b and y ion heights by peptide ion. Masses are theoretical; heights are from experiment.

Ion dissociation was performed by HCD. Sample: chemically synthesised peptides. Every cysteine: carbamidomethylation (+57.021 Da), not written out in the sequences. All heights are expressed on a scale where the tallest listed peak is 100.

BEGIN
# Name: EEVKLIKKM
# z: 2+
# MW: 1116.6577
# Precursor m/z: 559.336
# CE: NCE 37
> mz 259.092 rel 100 ann b2
> mz 278.153 rel 95 ann y2
> mz 406.248 rel 49 ann y3
> mz 599.340 rel 48 ann b5
> mz 760.511 rel 37 ann y6
> mz 150.058 rel 35 ann y1
> mz 632.416 rel 32 ann y5
> mz 519.332 rel 24 ann y4
> mz 712.424 rel 21 ann b6
> mz 859.580 rel 20 ann y7
> mz 484.811 rel 19 ann b8++
> mz 358.161 rel 17 ann b3
> mz 430.294 rel 17 ann y7++
> mz 380.759 rel 15 ann y6++
> mz 968.614 rel 8 ann b8
END

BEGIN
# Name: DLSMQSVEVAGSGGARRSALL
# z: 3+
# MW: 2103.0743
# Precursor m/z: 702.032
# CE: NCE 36
> mz 765.423 rel 100 ann y16++
> mz 829.453 rel 76 ann y17++
> mz 938.489 rel 66 ann y19++
> mz 229.118 rel 50 ann b2
> mz 672.373 rel 39 ann y14++
> mz 894.973 rel 34 ann y18++
> mz 316.150 rel 32 ann b3
> mz 607.852 rel 31 ann y13++
> mz 721.907 rel 28 ann y15++
> mz 132.102 rel 22 ann y1
> mz 558.318 rel 20 ann y12++
> mz 522.799 rel 8 ann y11++
> mz 245.186 rel 4 ann y2
END

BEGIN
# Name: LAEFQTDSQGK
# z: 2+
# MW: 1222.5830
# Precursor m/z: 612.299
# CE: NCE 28
> mz 910.427 rel 100 ann y8
> mz 185.128 rel 97 ann b2
> mz 1039.469 rel 96 ann y9
> mz 635.299 rel 90 ann y6
> mz 763.358 rel 75 ann y7
> mz 314.171 rel 66 ann b3
> mz 1110.506 rel 34 ann y10
> mz 419.225 rel 25 ann y4
> mz 534.252 rel 25 ann y5
> mz 204.134 rel 21 ann y2
> mz 461.239 rel 15 ann b4
> mz 1020.463 rel 14 ann b9
> mz 555.757 rel 10 ann y10++
> mz 589.298 rel 9 ann b5
> mz 332.193 rel 8 ann y3
> mz 520.238 rel 7 ann y9++
> mz 455.717 rel 7 ann y8++
> mz 382.183 rel 6 ann y7++
> mz 147.113 rel 5 ann y1
END

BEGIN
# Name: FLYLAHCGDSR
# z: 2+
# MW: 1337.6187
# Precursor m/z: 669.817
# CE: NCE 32
> mz 262.151 rel 100 ann y2
> mz 802.326 rel 98 ann y7
> mz 261.160 rel 77 ann b2
> mz 1078.474 rel 73 ann y9
> mz 731.289 rel 68 ann y6
> mz 539.740 rel 66 ann y9++
> mz 915.410 rel 60 ann y8
> mz 424.223 rel 45 ann b3
> mz 594.230 rel 34 ann y5
> mz 366.148 rel 26 ann y6++
> mz 1077.482 rel 22 ann b9
> mz 401.667 rel 20 ann y7++
> mz 458.209 rel 19 ann y8++
> mz 596.282 rel 18 ann y10++
> mz 175.119 rel 10 ann y1
> mz 434.199 rel 5 ann y4
END

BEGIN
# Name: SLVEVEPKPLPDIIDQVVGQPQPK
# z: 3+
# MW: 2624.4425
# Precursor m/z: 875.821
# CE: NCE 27
> mz 753.425 rel 100 ann y7
> mz 654.357 rel 69 ann y6
> mz 469.277 rel 51 ann y4
> mz 244.166 rel 34 ann y2
> mz 1095.579 rel 31 ann y10
> mz 201.123 rel 28 ann b2
> mz 852.494 rel 24 ann y8
> mz 1092.630 rel 23 ann b10
> mz 429.234 rel 22 ann b4
> mz 1304.710 rel 20 ann b12
> mz 980.552 rel 19 ann y9
> mz 528.303 rel 18 ann b5
> mz 1417.794 rel 17 ann b13
> mz 765.943 rel 15 ann b14++
> mz 709.401 rel 14 ann b13++
> mz 1208.663 rel 14 ann y11
> mz 1127.620 rel 14 ann b21++
> mz 887.485 rel 11 ann b16++
> mz 300.192 rel 10 ann b3
> mz 1213.171 rel 10 ann y22++
> mz 597.336 rel 10 ann y5
> mz 823.456 rel 8 ann b15++
> mz 657.345 rel 7 ann b6
> mz 147.113 rel 7 ann y1
END

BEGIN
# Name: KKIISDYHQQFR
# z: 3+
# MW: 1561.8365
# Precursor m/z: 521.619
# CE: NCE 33
> mz 129.102 rel 100 ann b2++
> mz 578.305 rel 78 ann y4
> mz 175.119 rel 75 ann y1
> mz 653.831 rel 74 ann y10++
> mz 439.717 rel 68 ann y6++
> mz 597.289 rel 66 ann y9++
> mz 540.747 rel 59 ann y8++
> mz 1080.486 rel 52 ann y8
> mz 717.878 rel 50 ann y11++
> mz 358.185 rel 42 ann y5++
> mz 878.427 rel 39 ann y6
> mz 450.246 rel 32 ann y3
> mz 715.363 rel 29 ann y5
> mz 1193.570 rel 20 ann y9
> mz 257.197 rel 17 ann b2
> mz 685.424 rel 16 ann b6
> mz 497.230 rel 12 ann y7++
> mz 993.454 rel 11 ann y7
> mz 322.187 rel 10 ann y2
> mz 370.281 rel 8 ann b3
> mz 493.277 rel 8 ann b8++
> mz 848.488 rel 5 ann b7
> mz 242.186 rel 3 ann b4++
END

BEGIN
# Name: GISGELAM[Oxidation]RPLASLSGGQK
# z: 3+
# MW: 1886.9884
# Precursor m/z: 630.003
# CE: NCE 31
> mz 859.449 rel 100 ann y17++
> mz 666.359 rel 35 ann y13++
> mz 815.933 rel 32 ann y16++
> mz 722.901 rel 29 ann y14++
> mz 171.113 rel 20 ann b2
> mz 630.840 rel 13 ann y12++
> mz 787.422 rel 10 ann y15++
> mz 258.145 rel 7 ann b3
> mz 147.113 rel 6 ann y1
> mz 676.362 rel 5 ann y7
> mz 557.322 rel 5 ann y11++
> mz 747.400 rel 5 ann y8
> mz 476.246 rel 4 ann y5
> mz 389.214 rel 4 ann y4
> mz 957.536 rel 4 ann y10
> mz 444.209 rel 4 ann b5
> mz 807.419 rel 2 ann b17++
> mz 315.166 rel 1 ann b4
END

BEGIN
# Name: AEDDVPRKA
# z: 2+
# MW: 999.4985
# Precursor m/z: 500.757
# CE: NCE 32
> mz 800.426 rel 100 ann y7
> mz 471.304 rel 84 ann y4
> mz 201.087 rel 50 ann b2
> mz 685.399 rel 39 ann y6
> mz 570.372 rel 28 ann y5
> mz 400.717 rel 20 ann y7++
> mz 456.233 rel 19 ann b8++
END

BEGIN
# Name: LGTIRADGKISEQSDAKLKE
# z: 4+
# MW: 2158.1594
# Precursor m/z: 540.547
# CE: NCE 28
> mz 682.699 rel 100 ann y19+++
> mz 478.260 rel 40 ann y13+++
> mz 663.692 rel 30 ann y18+++
> mz 294.689 rel 27 ann y5++
> mz 727.410 rel 19 ann b7
> mz 567.786 rel 17 ann y10++
> mz 148.060 rel 15 ann y1
> mz 624.328 rel 15 ann y11++
> mz 671.376 rel 12 ann b19+++
> mz 786.405 rel 11 ann b15++
> mz 171.113 rel 9 ann b2
> mz 276.155 rel 8 ann y2
> mz 456.767 rel 7 ann b9++
> mz 630.009 rel 6 ann y17+++
> mz 389.239 rel 6 ann y3
> mz 588.372 rel 6 ann y5
> mz 790.430 rel 6 ann y7
> mz 513.309 rel 5 ann b10++
> mz 703.398 rel 4 ann y6
> mz 885.971 rel 4 ann b17++
> mz 517.334 rel 3 ann y4
> mz 912.526 rel 3 ann b9
> mz 524.269 rel 3 ann y9++
> mz 395.719 rel 3 ann y7++
> mz 459.748 rel 3 ann y8++
> mz 621.346 rel 3 ann b12++
> mz 459.252 rel 2 ann y12+++
> mz 592.315 rel 2 ann y16+++
> mz 628.678 rel 2 ann b18+++
> mz 352.203 rel 2 ann y6++
> mz 716.886 rel 2 ann y13++
> mz 685.375 rel 2 ann b13++
> mz 784.431 rel 2 ann b8
> mz 918.489 rel 2 ann y8
> mz 416.554 rel 2 ann y11+++
> mz 272.160 rel 1 ann b3
> mz 486.263 rel 1 ann b14+++
> mz 1134.564 rel 1 ann y10
> mz 590.983 rel 1 ann b17+++
> mz 942.513 rel 1 ann b18++
> mz 259.171 rel 1 ann y4++
> mz 556.825 rel 1 ann b11++
> mz 688.375 rel 1 ann y12++
> mz 524.606 rel 1 ann b15+++
> mz 821.923 rel 1 ann b16++
> mz 414.566 rel 1 ann b12+++
> mz 728.891 rel 1 ann b14++
> mz 1047.532 rel 1 ann y9
> mz 774.399 rel 1 ann y14++
> mz 516.602 rel 1 ann y14+++
> mz 271.176 rel 1 ann b5++
> mz 364.208 rel 1 ann b7++
END

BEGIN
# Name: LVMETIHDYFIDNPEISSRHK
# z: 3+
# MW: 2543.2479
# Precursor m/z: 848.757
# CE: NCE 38
> mz 953.516 rel 100 ann y8
> mz 727.421 rel 99 ann y6
> mz 614.337 rel 77 ann y5
> mz 213.160 rel 70 ann b2
> mz 147.113 rel 54 ann y1
> mz 939.460 rel 43 ann b8
> mz 856.464 rel 40 ann y7
> mz 1067.559 rel 39 ann y9
> mz 477.262 rel 35 ann y8++
> mz 284.172 rel 29 ann y2
> mz 1249.592 rel 27 ann b10
> mz 527.305 rel 23 ann y4
END

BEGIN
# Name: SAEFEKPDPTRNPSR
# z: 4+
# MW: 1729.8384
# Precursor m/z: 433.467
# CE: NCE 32
> mz 414.228 rel 100 ann y7++
> mz 520.268 rel 46 ann y9++
> mz 584.315 rel 15 ann y10++
> mz 159.076 rel 12 ann b2
> mz 648.836 rel 11 ann y11++
> mz 175.119 rel 7 ann y1
> mz 481.916 rel 6 ann y12+++
> mz 389.879 rel 4 ann y10+++
> mz 471.741 rel 4 ann y8++
> mz 722.371 rel 4 ann y12++
> mz 524.930 rel 3 ann y13+++
> mz 359.204 rel 2 ann y3
> mz 473.247 rel 2 ann y4
> mz 548.609 rel 2 ann y14+++
> mz 432.893 rel 1 ann y11+++
> mz 288.119 rel 1 ann b3
> mz 827.448 rel 1 ann y7
> mz 347.181 rel 1 ann y9+++
> mz 276.488 rel 1 ann y7+++
END

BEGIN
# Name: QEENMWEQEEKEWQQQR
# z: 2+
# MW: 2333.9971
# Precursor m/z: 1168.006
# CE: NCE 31
> mz 745.374 rel 100 ann y5
> mz 874.417 rel 88 ann y6
> mz 1002.512 rel 74 ann y7
> mz 559.295 rel 72 ann y4
> mz 431.236 rel 51 ann y3
> mz 1260.597 rel 50 ann y9
> mz 1388.655 rel 44 ann y10
> mz 1131.554 rel 43 ann y8
> mz 852.392 rel 41 ann y12++
> mz 175.119 rel 32 ann y1
> mz 1517.698 rel 28 ann y11
> mz 303.178 rel 26 ann y2
> mz 759.353 rel 9 ann y11++
END

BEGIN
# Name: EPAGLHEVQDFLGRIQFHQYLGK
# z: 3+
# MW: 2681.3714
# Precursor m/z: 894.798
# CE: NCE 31
> mz 1108.074 rel 100 ann y18++
> mz 317.218 rel 62 ann y3
> mz 204.134 rel 61 ann y2
> mz 480.282 rel 57 ann y4
> mz 803.946 rel 53 ann y13++
> mz 975.023 rel 41 ann y16++
> mz 1039.545 rel 38 ann y17++
> mz 925.489 rel 32 ann y15++
> mz 1193.127 rel 30 ann y20++
> mz 605.304 rel 29 ann b6
> mz 608.340 rel 28 ann y5
> mz 1228.645 rel 27 ann y21++
> mz 147.113 rel 26 ann y1
> mz 612.288 rel 24 ann b11++
> mz 969.497 rel 24 ann b17++
> mz 1020.526 rel 22 ann y8
> mz 745.399 rel 19 ann y6
END